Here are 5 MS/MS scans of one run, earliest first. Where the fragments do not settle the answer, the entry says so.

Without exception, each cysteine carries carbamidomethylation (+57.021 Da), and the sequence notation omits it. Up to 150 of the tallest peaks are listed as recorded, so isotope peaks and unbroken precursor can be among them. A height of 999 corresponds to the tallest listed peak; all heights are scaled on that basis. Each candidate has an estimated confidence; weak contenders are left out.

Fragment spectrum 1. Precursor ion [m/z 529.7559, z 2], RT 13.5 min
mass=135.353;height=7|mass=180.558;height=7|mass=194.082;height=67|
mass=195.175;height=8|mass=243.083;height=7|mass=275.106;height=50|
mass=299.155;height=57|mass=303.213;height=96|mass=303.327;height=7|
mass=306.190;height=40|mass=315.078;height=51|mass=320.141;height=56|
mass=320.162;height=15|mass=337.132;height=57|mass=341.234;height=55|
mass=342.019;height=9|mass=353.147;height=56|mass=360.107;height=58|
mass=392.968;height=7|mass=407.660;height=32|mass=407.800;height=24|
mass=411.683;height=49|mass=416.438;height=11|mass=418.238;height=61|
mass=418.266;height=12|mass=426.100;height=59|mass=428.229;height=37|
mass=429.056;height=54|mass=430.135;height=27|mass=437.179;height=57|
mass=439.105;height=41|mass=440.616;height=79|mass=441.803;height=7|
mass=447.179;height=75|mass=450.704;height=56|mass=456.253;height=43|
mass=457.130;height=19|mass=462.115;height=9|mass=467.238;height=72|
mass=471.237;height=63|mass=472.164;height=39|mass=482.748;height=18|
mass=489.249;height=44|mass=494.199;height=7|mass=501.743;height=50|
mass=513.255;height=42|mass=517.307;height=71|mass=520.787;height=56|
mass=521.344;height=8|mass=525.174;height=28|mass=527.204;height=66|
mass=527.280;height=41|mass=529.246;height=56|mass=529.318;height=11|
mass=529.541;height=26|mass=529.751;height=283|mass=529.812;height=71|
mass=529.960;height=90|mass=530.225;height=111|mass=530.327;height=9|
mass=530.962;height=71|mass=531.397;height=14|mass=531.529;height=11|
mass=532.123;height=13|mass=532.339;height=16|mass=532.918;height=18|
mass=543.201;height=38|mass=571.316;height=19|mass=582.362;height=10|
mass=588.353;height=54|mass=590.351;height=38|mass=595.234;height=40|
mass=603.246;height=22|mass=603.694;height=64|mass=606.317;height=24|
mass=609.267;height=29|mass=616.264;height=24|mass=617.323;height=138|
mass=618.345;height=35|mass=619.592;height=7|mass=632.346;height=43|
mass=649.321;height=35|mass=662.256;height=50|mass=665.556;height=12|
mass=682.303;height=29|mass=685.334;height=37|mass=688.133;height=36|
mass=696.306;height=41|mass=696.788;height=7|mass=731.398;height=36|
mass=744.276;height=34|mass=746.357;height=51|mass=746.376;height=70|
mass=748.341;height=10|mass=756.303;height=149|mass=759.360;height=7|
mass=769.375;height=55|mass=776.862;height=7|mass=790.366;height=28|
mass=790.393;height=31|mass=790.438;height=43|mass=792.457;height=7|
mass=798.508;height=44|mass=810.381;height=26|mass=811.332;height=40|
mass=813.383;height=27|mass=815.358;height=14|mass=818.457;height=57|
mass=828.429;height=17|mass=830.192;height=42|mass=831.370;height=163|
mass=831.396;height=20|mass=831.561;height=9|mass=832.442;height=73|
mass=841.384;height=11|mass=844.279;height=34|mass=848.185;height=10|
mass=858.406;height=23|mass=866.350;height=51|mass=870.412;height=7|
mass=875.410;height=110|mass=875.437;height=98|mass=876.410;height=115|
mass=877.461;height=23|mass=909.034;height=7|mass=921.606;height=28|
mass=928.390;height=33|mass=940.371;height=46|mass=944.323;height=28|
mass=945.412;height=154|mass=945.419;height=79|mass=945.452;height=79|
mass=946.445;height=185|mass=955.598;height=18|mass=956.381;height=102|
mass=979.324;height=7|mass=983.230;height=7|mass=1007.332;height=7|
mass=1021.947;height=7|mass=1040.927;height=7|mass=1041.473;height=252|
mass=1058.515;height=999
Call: LNY[+79.9663]AVDKR
How sure: good, 90%
Fragment assignments:
303.213  y2 +KR
418.238  y3 +D
517.307  y4 +V
588.353  y5 +A
831.370  y6 +Y[+79.9663]
945.419  y7 +N
756.303  b6
571.316  y5-NH3
928.390  y7-NH3
525.174  b4-NH3
529.751  p²⁺

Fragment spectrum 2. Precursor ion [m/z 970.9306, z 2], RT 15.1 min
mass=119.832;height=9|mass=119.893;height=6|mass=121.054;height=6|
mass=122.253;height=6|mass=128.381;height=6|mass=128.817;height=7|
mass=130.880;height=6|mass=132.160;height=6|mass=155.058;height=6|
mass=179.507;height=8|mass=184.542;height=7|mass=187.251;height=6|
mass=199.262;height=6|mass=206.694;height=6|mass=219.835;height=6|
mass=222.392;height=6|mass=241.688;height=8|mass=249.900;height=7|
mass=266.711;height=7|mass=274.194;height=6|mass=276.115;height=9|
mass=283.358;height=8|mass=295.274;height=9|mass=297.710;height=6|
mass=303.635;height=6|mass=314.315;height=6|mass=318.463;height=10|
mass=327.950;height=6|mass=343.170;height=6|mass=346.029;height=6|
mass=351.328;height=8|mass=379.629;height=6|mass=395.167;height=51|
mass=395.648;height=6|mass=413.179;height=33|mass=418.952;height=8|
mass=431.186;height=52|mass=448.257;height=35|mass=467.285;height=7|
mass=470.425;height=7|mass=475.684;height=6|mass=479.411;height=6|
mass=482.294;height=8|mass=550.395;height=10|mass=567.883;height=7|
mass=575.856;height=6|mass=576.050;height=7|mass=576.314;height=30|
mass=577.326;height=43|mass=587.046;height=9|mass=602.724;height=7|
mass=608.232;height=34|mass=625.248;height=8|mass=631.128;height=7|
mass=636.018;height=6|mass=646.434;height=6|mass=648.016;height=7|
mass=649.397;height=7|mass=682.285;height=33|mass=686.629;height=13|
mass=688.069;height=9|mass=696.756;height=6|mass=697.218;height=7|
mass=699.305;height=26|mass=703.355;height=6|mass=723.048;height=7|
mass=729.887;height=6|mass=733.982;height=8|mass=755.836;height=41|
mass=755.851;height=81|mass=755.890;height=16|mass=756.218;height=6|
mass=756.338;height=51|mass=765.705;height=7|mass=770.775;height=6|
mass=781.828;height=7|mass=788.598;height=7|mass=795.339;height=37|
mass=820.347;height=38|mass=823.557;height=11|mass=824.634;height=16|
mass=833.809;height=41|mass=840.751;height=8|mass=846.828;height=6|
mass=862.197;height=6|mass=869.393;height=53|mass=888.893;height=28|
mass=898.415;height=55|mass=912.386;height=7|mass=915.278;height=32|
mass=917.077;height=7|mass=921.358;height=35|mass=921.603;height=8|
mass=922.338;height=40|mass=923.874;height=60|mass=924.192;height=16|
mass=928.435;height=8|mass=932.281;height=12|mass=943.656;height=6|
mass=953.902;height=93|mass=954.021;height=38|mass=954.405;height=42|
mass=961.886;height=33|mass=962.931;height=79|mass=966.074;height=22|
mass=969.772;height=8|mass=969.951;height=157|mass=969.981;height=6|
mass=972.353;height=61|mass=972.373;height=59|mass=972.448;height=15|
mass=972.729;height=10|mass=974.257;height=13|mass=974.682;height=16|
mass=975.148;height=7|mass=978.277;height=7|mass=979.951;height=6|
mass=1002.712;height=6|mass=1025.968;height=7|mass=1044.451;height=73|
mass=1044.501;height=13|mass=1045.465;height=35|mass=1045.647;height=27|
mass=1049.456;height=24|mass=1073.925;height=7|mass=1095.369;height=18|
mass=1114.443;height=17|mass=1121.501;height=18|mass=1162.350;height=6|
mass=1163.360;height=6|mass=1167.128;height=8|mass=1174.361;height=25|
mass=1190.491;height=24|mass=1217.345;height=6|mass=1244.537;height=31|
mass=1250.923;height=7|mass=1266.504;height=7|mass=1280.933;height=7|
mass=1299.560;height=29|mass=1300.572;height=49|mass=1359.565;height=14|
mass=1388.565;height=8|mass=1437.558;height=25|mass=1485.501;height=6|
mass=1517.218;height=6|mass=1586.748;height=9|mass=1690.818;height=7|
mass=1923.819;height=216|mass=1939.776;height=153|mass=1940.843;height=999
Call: QTSNPNGPTPQY[+79.9663]QTTAR
How sure: good, 85%
Fragment assignments:
448.257  y4
576.314  y5 +Q
1044.451  y8 +PQY[+79.9663]
1299.560  y11 +GPT
755.836  y13²⁺ +PN
431.186  b4
699.305  b7 +PNG
413.179  b4-H2O
625.248  b6-NH3
682.285  b7-NH3
1940.843  p

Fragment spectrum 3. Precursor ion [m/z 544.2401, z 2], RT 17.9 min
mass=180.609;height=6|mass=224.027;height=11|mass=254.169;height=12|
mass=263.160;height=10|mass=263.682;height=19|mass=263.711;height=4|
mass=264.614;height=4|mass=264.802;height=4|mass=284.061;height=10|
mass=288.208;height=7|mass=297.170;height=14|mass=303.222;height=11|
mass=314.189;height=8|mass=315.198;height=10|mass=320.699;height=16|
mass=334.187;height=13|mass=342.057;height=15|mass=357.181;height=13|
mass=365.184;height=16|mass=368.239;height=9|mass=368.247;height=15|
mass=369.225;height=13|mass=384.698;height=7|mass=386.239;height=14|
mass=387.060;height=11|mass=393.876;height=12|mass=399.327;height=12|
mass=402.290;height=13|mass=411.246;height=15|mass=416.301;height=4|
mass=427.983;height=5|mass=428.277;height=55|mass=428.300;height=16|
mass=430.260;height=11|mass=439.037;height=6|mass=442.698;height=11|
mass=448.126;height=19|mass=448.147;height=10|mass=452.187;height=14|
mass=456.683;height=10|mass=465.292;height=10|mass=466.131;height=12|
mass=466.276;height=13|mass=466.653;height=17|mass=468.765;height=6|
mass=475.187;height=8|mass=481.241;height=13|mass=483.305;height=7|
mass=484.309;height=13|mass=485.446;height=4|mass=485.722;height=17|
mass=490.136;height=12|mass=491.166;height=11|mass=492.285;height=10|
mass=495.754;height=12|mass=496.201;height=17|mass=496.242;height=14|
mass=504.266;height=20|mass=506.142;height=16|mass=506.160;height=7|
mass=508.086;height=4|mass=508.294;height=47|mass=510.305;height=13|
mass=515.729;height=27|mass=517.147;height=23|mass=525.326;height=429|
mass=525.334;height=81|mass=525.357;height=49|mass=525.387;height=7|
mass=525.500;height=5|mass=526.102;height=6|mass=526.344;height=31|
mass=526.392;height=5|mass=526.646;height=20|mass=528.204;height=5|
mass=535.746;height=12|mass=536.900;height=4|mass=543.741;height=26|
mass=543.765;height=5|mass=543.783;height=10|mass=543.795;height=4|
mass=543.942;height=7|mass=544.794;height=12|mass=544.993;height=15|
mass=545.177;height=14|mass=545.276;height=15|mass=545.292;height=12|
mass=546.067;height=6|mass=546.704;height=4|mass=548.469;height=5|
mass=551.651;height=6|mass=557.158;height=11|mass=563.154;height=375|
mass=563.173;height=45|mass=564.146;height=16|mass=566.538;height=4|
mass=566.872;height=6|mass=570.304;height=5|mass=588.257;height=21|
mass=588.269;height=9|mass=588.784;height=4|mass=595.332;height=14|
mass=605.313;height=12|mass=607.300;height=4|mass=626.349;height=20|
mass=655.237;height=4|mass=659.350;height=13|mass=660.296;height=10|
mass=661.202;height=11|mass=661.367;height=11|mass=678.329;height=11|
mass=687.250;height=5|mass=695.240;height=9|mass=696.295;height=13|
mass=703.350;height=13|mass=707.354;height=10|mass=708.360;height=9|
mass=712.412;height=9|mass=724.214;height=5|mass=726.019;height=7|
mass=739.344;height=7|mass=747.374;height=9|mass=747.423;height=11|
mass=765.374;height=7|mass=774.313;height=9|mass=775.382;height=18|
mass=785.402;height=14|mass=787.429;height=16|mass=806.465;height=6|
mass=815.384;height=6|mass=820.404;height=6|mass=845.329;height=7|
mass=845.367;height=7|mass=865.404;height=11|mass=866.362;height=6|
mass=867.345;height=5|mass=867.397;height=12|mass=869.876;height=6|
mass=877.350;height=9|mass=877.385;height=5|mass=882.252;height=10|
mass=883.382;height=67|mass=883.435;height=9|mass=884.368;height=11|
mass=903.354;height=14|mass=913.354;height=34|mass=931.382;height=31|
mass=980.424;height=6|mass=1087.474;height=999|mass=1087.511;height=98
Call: GFY[+79.9663]DPPRR
How sure: firm, 99%
Fragment assignments:
428.277  y3 +PRR
525.326  y4 +P
883.382  y6 +Y[+79.9663]D
515.729  y7²⁺ +F
448.126  b3 +GFY[+79.9663]
563.154  b4 +D
913.354  b7 +PPR
411.246  y3-NH3
508.294  y4-NH3
866.362  y6-NH3
1087.474  p

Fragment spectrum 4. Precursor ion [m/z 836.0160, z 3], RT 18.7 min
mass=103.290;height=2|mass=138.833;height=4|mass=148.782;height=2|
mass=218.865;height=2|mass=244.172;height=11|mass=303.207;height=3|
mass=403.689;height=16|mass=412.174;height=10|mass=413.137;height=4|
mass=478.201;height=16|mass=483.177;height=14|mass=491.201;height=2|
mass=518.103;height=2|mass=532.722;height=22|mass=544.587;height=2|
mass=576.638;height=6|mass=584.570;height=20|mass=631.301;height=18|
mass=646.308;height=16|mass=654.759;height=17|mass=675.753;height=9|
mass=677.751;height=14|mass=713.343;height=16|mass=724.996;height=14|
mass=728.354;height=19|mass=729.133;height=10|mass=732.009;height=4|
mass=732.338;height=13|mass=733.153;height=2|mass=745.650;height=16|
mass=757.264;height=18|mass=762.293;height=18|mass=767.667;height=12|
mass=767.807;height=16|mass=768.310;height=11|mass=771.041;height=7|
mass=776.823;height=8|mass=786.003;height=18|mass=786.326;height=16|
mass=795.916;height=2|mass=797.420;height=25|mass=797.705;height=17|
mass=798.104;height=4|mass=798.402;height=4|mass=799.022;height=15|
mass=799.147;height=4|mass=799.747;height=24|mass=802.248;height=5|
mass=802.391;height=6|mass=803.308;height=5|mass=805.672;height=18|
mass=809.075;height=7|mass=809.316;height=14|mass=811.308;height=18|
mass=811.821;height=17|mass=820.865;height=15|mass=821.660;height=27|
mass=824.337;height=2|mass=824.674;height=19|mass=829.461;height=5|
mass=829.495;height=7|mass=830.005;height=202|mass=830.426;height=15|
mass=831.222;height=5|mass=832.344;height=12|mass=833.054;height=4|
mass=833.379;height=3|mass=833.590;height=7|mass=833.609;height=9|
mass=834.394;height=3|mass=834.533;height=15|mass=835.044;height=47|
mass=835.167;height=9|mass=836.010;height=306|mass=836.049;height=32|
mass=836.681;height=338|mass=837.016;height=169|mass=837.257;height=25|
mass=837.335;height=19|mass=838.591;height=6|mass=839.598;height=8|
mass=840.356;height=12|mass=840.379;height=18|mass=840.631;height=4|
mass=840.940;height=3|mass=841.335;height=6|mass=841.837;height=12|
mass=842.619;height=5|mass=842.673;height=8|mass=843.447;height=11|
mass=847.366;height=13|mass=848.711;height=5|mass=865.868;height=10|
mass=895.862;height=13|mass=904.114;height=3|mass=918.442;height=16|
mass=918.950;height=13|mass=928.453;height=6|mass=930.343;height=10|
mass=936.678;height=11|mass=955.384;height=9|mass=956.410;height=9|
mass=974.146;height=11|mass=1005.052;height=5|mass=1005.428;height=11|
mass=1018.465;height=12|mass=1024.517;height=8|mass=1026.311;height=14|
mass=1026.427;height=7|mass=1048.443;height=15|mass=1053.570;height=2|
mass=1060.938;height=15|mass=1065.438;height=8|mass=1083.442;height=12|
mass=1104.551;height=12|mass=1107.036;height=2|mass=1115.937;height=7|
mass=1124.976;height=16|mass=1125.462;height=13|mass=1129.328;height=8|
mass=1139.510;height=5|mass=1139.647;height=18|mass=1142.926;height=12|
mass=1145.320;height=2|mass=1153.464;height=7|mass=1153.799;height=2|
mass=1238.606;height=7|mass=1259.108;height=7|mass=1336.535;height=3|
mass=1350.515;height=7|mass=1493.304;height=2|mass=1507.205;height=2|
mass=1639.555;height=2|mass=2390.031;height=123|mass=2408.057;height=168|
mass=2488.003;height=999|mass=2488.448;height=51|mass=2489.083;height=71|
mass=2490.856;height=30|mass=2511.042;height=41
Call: QESCS[+79.9663]PHHPQVLAQQGSGSS[+79.9663]PK
How sure: speculative, 35%
Runners-up: QES[+79.9663]CSPHHPQVLAQQGSGSS[+79.9663]PK [speculative, 10%]
Localization is not certain.
Fragment assignments for the leading candidate:
955.384  y9
478.201  y9²⁺
1026.427  y10 +A
1139.510  y11 +L
1238.606  y12 +V
1124.976  y20²⁺
840.356  b14²⁺
1048.443  b19²⁺
809.316  y8-H2O
928.453  y10-H3PO4
1026.311  b8-NH3
1350.515  b11-NH3
675.753  b11-NH3²⁺
767.807  b13-NH3²⁺
895.862  b15-NH3²⁺
830.005  p-H2O³⁺
768.310  b13-NH3²⁺ iso1

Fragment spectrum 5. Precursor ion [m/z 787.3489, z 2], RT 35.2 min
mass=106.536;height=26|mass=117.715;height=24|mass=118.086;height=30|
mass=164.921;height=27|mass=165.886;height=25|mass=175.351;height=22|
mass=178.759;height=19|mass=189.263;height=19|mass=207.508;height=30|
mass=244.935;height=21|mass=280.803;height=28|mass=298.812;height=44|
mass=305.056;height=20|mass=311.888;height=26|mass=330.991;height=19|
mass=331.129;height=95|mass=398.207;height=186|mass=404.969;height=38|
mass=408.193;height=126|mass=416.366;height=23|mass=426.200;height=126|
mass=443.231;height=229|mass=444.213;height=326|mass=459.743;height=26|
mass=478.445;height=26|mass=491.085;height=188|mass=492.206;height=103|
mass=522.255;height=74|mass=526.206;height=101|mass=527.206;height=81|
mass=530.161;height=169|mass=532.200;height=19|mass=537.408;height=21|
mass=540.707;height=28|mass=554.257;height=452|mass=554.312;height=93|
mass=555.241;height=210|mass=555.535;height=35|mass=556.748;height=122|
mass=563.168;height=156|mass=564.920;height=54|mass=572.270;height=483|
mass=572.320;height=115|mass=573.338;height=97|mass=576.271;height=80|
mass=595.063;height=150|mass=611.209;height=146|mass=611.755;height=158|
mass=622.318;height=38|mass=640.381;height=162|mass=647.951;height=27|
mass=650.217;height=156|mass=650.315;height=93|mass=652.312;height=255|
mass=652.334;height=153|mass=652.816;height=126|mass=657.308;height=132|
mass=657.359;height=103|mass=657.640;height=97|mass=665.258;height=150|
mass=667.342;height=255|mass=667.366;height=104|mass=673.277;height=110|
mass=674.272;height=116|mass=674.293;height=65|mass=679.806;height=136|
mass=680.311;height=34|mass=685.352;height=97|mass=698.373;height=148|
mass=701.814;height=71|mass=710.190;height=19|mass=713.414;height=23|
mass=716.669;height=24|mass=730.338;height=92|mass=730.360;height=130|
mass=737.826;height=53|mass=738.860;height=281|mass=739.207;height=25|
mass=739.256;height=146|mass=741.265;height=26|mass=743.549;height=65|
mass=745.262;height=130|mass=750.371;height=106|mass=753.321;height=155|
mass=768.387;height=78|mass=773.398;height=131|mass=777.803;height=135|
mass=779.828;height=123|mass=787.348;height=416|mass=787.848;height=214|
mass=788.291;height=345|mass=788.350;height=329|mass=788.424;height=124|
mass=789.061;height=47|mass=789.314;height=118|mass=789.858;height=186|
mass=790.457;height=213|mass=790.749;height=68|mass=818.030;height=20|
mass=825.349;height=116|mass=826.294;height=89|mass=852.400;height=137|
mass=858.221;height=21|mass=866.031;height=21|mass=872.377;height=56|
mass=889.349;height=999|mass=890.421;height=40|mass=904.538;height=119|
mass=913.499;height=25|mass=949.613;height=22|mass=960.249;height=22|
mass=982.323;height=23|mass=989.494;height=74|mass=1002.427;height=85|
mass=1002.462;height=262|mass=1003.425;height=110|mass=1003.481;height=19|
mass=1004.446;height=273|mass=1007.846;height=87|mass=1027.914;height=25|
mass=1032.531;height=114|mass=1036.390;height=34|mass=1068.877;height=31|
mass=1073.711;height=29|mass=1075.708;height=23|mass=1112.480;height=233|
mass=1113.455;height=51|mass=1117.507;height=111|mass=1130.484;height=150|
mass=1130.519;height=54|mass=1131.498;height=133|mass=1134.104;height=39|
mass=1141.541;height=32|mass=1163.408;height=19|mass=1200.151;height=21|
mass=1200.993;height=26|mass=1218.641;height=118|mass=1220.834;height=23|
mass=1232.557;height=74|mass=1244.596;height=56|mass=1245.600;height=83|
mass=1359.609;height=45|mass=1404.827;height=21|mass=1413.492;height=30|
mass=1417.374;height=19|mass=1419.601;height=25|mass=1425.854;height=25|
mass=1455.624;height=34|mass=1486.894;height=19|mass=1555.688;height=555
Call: ESNLQLTDFS[+79.9663]PSR
How sure: fair, 65%
Runners-up: ESNLQLTDFSPS[+79.9663]R [speculative, 35%]
Localization is not certain.
Fragment assignments for the leading candidate:
526.206  y4
673.277  y5 +F
889.349  y7 +TD
1002.427  y8 +L
1130.484  y9 +Q
331.129  b3 +ESN
444.213  b4 +L
572.270  b5 +Q
685.352  b6 +L
1032.531  y9-H3PO4
1112.480  y9-H2O
1113.455  y9-NH3
556.748  y9-H2O²⁺
426.200  b4-H2O
554.257  b5-H2O
555.241  b5-NH3
667.342  b6-H2O
768.387  b7-H2O
1117.507  b10-H3PO4
657.359  a6
787.348  p²⁺
443.231  int(SNLQ)
787.848  p²⁺ iso1
788.350  p²⁺ iso2

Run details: Taxonomy: Homo sapiens. HEK293T cells expressing GFP-fused SRC kinase domain variants were compared with GFP-only control cells. Phosphopeptides were enriched and analysed by phosphoproteomics to study the effects of the variants. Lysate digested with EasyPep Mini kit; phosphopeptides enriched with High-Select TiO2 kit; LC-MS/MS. Experimental condition: strain: HEK293T; material: cell lysate; extract: TiO2 phosphopeptide enrichment. Digestion: trypsin.